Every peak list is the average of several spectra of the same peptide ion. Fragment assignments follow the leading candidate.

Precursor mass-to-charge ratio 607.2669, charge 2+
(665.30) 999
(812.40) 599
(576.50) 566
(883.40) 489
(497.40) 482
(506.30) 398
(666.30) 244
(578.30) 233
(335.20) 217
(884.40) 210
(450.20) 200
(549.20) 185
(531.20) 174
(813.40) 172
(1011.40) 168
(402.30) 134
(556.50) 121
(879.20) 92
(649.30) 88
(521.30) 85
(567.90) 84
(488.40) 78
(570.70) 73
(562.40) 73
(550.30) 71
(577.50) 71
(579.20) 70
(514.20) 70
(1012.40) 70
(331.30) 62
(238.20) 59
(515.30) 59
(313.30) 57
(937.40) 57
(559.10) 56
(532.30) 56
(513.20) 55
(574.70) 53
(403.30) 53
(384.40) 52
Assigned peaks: y2 +C[Carbamidomethyl]R at 335.20, y3 +D at 450.20, y4 +Q at 578.30, y5 +S at 665.30, y6 +F at 812.40, y7 +A at 883.40, y8 +Q at 1011.40, y8++ at 506.30, b3 +TTQ at 331.30, b4 +A at 402.30, b5 +F at 549.20, y8-H2O++ at 497.40, b3-H2O at 313.30, b5-H2O at 531.20, a5 at 521.30, b5 iso1 at 550.30, y4 iso1 at 579.20, y5 iso1 at 666.30, y6 iso1 at 813.40, y7 iso1 at 884.40, y8 iso1 at 1012.40
Sequences that fit:
1. TTQAFSQDC[Carbamidomethyl]R (near certain)
Modified residues: carbamidomethylation on C9; Theoretical neutral mass: 1212.5193 Da; Cleavages seen: 7 of 9; Order not shown by the fragments: C9-R10

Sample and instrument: The sample derives from Escherichia coli. For these spectra the fragmentation method was CID. MS2 resolution: low (0.5 m/z tolerance).